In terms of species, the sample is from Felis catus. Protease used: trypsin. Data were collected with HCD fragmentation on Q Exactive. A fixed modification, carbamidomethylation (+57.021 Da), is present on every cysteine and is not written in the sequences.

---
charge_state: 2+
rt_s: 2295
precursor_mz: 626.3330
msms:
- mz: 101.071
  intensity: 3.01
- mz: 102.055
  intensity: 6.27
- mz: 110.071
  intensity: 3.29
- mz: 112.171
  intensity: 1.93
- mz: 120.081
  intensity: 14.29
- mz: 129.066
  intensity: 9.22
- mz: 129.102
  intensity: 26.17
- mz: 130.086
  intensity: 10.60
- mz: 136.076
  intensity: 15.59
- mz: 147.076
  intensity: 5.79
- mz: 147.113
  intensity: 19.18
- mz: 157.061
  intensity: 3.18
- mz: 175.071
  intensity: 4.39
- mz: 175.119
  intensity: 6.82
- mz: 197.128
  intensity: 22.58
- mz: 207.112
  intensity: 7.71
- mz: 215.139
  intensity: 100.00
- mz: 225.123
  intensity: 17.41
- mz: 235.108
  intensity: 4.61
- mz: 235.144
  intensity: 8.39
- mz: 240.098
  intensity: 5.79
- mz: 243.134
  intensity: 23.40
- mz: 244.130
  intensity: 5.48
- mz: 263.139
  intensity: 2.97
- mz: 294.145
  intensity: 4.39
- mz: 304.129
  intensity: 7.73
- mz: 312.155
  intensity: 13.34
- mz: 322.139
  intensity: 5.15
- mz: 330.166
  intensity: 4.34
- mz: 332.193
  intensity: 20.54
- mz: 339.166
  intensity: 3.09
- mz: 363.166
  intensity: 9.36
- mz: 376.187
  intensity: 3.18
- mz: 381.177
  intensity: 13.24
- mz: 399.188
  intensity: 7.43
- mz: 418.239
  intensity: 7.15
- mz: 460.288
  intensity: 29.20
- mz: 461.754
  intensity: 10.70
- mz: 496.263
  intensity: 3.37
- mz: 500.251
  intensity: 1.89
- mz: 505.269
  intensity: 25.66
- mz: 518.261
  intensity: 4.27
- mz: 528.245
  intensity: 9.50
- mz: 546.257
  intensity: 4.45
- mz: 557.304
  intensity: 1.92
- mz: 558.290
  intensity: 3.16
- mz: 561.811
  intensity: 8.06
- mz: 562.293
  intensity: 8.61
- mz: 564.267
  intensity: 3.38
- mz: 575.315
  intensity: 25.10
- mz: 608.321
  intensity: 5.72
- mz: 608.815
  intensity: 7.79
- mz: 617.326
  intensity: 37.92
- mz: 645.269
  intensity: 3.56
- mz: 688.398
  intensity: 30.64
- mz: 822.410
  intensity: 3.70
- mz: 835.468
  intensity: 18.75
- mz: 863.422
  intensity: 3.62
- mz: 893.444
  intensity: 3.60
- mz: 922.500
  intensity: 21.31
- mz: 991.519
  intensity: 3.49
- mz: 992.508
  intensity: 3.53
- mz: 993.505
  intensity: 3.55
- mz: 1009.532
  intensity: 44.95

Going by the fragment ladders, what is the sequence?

Precursor record: m/z 626.3330 | charge 2+ | neutral mass 1250.651 Da.

The y ladder begins at 19.018 (water plus a proton) and is read from the C-terminus:
y1 147.113: +128.095 = K
y3 332.193: +185.080 = a gap consistent with A + N, or G + Q
y4 460.288: +128.095 = K
y5 575.315: +115.027 = D
y6 688.398: +113.083 = L/I
y7 835.468: +147.070 = F
y8 922.500: +87.032 = S
y9 1009.532: +87.032 = S
Interval from the last y ion to the full peptide (MH+): 242.13 = a gap consistent with E + L/I, or K + N

b ions, from the N-terminus, starting at a proton (1.007):
b2 243.134: +242.127 = a gap consistent with E + L/I, or K + N
b3 330.166: +87.032 = S
b5 564.267: +234.101 = a gap consistent with A + Y, or F + S, or H + P

Sequence with mass gaps: [242.127]SSFLDK[185.080]K. Read L as L or I.

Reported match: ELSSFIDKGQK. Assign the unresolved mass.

The gap of 242.127 is EL, calculated 242.127.
The gap of 185.080 is GQ, calculated 185.080.
Peptide mass: 1250.651 Da (calculated).

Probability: 99%
Peak annotations: a2 (215.139), y9 (1009.532), precursor-H2O++ (617.326), y6 (688.398), y4 (460.288), y1-H2O (129.102), y9++ (505.269), y5 (575.315), b2 (243.134), y8 (922.500), y3 (332.193), y1 (147.113), y7 (835.468), b2-H2O (225.123), Imm-F (120.081), b3-H2O (312.155), y8++ (461.754), y1-NH3 (130.086), y10++ (561.811), int. SSF-H2O (304.129), int. SF-CO (207.112), b4-H2O (399.188), y7++ (418.239), a1 (102.055), int. SS-CO (147.076), int. DK (244.130), int. SSF (322.139), int. SF (235.108), b5-H2O (546.257), int. SS (175.071), b3 (330.166), y9-NH3 isotope (993.505), y9-NH3 (992.508), y9-H2O (991.519), b5 (564.267), y9-H2O++ (496.263), int. SS-H2O (157.061), int. FID (376.187), y5-NH3 (558.290), Imm-Q (101.071), y5-H2O (557.304)